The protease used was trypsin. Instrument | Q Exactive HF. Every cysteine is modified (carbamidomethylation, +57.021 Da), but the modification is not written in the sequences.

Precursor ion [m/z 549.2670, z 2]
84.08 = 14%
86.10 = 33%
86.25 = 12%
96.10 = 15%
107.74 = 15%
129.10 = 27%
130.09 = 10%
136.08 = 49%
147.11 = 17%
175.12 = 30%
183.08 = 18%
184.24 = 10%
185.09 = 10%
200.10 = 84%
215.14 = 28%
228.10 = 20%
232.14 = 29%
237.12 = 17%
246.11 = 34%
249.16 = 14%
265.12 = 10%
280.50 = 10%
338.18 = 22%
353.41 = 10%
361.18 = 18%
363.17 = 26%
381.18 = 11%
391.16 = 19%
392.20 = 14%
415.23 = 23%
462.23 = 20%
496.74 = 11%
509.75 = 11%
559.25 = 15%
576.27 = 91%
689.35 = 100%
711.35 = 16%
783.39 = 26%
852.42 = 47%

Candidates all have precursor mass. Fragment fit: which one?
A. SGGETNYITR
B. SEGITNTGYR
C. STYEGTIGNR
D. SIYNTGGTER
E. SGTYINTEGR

E

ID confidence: almost certain
What each peak is:
* 175.12 = y1
* 232.14 = y2
* 361.18 = y3
* 462.23 = y4
* 576.27 = y5
* 689.35 = y6
* 852.42 = y7
* 246.11 = b3
* 559.25 = y5-NH3
* 496.74 = y9-H2O++
* 228.10 = b3-H2O
* 391.16 = b4-H2O
* 237.12 = internal-TY-CO
* 265.12 = internal-TY
* 86.10 = immonium L/I
* 136.08 = immonium Y